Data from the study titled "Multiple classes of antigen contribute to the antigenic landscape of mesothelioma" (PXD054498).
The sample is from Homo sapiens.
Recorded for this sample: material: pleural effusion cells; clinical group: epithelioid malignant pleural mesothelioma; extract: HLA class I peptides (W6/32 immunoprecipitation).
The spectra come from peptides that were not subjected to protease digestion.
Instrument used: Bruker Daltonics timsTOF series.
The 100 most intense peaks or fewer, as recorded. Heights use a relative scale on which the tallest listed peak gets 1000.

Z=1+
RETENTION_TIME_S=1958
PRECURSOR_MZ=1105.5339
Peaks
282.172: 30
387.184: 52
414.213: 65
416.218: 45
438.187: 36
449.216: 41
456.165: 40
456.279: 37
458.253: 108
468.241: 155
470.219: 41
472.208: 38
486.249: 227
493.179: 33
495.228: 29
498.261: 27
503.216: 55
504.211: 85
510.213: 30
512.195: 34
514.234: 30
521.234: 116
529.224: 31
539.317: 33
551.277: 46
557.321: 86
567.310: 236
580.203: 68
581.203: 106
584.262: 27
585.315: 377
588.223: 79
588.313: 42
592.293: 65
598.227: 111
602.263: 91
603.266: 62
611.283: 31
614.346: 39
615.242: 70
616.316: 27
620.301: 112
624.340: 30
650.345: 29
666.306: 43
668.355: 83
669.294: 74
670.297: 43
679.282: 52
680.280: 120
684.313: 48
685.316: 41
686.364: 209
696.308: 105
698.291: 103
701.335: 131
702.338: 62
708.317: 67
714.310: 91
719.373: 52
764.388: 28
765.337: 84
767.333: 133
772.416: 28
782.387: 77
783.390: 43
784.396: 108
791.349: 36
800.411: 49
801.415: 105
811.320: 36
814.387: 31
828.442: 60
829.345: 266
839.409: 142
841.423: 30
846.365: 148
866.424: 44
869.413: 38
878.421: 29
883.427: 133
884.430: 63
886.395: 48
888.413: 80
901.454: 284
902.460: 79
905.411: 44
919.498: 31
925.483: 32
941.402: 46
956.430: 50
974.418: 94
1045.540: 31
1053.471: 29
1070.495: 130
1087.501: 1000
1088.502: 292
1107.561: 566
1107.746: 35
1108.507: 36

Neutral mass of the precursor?
Using (m/z − 1.00728) × 1, the mass is 1104.527 Da.

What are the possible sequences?
TVGEVVTNTW
Assignment confidence: 90%

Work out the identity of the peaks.
387.184  b4
458.253  a5
468.241  b5-18
486.249  b5
503.216  y4-18
521.234  y4
557.321  a6
567.310  b6-18
585.315  b6
620.301  y5
668.355  b7-18
686.364  b7
701.335  y6-18
702.338  y6-18 M+1
719.373  y6
772.416  a8
782.387  b8-18
783.390  b8-18 M+1
800.411  b8
883.427  b9-18
884.430  b9-18 M+1
888.413  y8-17
901.454  b9
902.460  b9 M+1
905.411  y8
1087.501  precursor-18
1088.502  precursor-18 M+1